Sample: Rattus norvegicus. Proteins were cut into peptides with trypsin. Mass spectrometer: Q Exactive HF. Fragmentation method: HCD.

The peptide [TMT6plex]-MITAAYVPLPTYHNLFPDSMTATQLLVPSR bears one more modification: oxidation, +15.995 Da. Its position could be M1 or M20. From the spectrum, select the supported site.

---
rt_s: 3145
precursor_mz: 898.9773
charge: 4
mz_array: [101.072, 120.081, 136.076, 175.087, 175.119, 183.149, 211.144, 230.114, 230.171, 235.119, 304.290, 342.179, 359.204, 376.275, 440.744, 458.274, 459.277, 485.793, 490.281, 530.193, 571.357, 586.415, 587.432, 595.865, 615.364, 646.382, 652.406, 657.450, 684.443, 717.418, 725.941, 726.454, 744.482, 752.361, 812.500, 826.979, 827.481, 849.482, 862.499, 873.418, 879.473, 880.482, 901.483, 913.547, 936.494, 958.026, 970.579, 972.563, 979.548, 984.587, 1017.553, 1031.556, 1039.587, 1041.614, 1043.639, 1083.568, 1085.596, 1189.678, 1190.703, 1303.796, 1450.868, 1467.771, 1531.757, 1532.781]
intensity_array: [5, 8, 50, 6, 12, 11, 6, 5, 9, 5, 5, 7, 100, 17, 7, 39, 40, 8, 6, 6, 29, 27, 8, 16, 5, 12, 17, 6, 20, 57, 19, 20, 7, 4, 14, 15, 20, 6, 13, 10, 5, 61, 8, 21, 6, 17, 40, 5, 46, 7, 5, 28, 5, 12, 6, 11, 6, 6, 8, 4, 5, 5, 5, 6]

Take b5 at 717.418, b6 at 880.482 and b7 at 979.548: this evidence fits M20 and not M1. The modified residue is M20: [TMT6plex]-MITAAYVPLPTYHNLFPDSM[Oxidation]TATQLLVPSR.

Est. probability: 0.99
Ions assigned: 101.07 is immonium Q, 120.08 is immonium F, 136.08 is immonium Y, 175.12 is y1, 183.15 is int. PL-CO, 211.14 is int. PL, 230.11 is int. TQ, 230.17 is cleaved tag, 342.18 is y3-NH3, 359.20 is y3, 458.27 is y4, 571.36 is y5, 646.38 is b4, 684.44 is y6, 717.42 is b5, 812.50 is y7, 880.48 is b6, 901.48 is b14++, 913.55 is y8, 958.03 is b15++, 979.55 is b7, 984.59 is y9, 1031.56 is b16++, 1189.68 is b9